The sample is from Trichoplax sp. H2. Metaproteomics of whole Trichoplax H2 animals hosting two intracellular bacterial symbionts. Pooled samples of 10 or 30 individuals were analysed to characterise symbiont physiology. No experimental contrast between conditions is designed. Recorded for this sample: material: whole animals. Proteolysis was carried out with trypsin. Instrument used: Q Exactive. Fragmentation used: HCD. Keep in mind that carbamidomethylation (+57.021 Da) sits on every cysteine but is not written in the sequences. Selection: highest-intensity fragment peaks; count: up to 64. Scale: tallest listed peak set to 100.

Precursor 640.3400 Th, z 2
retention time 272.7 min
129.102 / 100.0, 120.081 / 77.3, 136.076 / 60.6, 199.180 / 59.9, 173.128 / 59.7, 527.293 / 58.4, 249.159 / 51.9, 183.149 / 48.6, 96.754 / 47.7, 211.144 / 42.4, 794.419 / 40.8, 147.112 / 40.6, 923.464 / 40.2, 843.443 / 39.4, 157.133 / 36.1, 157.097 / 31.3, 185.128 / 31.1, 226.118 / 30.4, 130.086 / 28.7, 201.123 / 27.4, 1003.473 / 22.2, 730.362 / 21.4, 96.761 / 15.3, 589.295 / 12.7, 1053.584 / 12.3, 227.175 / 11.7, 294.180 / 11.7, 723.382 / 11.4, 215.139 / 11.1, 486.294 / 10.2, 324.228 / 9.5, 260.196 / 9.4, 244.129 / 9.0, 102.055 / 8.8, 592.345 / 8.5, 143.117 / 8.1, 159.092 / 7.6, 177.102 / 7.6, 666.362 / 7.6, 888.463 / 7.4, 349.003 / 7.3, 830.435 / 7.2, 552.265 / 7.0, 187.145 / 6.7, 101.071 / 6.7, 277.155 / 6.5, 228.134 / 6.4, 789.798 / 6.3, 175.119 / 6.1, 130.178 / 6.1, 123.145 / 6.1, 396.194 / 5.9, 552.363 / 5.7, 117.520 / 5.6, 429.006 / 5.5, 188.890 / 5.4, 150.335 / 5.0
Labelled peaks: 147.112 = y1 +K; 294.180 = y2 +F; 592.345 = y5 +GQL; 723.382 = y6 +M; 794.419 = y7 +A; 923.464 = y8 +E; 157.097 = b2 +GV; 244.129 = b3 +S; 130.086 = y1-NH3; 277.155 = y2-NH3; 226.118 = b3-H2O; 129.102 = a2; 101.071 = imm(Q); 102.055 = imm(E); 120.081 = imm(F)
Putative peptide: GVSLEAMGQLFK 99%
Monoisotopic mass: 1278.6642 Da; Mass error: +1.0 ppm; Share of listed intensity explained: 35%; Cleavages seen: 8 of 11; Observed mass: 1278.665 Da
Another precursor seems to contribute: IIPLLDEPELK (2+, m/z 640.38): 227.175 = b2; 260.196 = y2; 324.228 = b3; 486.294 = y4; 730.362 = y6; 843.443 = y7; 1053.584 = y9